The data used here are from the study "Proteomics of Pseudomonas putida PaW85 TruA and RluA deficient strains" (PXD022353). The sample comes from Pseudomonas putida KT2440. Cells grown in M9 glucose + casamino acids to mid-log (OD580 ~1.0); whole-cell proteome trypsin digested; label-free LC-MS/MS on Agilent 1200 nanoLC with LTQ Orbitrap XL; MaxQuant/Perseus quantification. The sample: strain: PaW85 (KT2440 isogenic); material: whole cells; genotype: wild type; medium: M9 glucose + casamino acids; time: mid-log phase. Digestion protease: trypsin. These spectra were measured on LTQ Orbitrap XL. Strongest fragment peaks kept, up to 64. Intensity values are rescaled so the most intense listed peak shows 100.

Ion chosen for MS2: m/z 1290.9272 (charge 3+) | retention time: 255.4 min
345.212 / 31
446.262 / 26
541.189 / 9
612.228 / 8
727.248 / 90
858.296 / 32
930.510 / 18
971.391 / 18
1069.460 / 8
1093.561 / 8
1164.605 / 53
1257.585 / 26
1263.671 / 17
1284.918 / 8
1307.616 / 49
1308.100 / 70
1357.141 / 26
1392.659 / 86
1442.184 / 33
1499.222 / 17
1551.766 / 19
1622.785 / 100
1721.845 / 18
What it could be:
  QAGADDADMLVAVTNSDETNMVAC(+57.02)QVAYSLFHTPTK (very likely, 90%)
Elemental formula: C163H256N44O59S3
Calculated mass: 3869.7546 Da
Precursor mass error: +1.3 ppm
Measured neutral mass: 3869.760 Da
Peak identities: 345.212 (y3); 446.262 (y4); 930.510 (y8); 1093.561 (y9); 1164.605 (y10); 1263.671 (y11); 1551.766 (y13); 1622.785 (y14); 1721.845 (y15); 1307.616 (y23++); 1357.141 (y24++); 1392.659 (y25++); 1442.184 (y26++); 1257.585 (b13); 541.189 (b6-NH3); 612.228 (b7-NH3); 727.248 (b8-NH3); 858.296 (b9-NH3); 971.391 (b10-NH3); 1069.460 (b11-H2O); 1284.918 (precursor-H2O+++)